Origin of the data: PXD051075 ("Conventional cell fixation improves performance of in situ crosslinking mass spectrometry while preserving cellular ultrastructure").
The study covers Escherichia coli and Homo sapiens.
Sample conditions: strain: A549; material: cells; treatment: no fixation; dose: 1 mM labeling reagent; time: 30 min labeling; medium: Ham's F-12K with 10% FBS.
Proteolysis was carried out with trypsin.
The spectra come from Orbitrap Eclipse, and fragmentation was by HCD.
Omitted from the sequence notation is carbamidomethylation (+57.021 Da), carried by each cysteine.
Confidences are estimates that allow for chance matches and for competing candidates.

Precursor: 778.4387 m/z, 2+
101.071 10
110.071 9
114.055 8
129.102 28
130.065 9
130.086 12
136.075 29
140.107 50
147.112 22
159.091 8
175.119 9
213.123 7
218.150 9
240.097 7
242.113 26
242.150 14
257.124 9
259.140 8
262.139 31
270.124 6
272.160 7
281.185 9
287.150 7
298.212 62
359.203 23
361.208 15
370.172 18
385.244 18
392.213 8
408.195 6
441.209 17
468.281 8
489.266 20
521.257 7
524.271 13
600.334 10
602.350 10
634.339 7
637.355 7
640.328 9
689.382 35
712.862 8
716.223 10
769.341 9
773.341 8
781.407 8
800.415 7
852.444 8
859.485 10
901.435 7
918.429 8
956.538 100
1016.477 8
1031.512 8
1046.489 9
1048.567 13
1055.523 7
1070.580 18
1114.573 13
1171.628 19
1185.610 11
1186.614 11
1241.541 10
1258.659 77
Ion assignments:
129.102	y(1)-H2O
130.086	y(1)-NH3
147.112	y(1)
218.150	y(2)
272.160	internal K(+56.03)S
281.185	b(2)-NH3
298.212	b(2)
370.172	internal TNPG
385.244	b(3)
468.281	b(4)-H2O
489.266	y(5)
600.334	b(5)
602.350	y(6)
689.382	y(7)
859.485	y(9)
956.538	y(10)
1070.580	y(11)
1171.628	y(12)
1258.659	y(13)
Possible peptides:
  IK(+56.03)STNPGISIGDVAK | 90%
Molecular formula: C68H118N18O23
Calculated monoisotopic mass: 1554.8617 Da
Explained intensity: 49%
Backbone bonds with an ion: 10 of 14
Protein: High mobility group protein B3 (HMGB3, O15347)
Protein positions: 111-125
Species: Homo sapiens
Measured neutral mass: 1554.863 Da
Order not shown by the fragments: I1-K2, G7-I8, G11-V13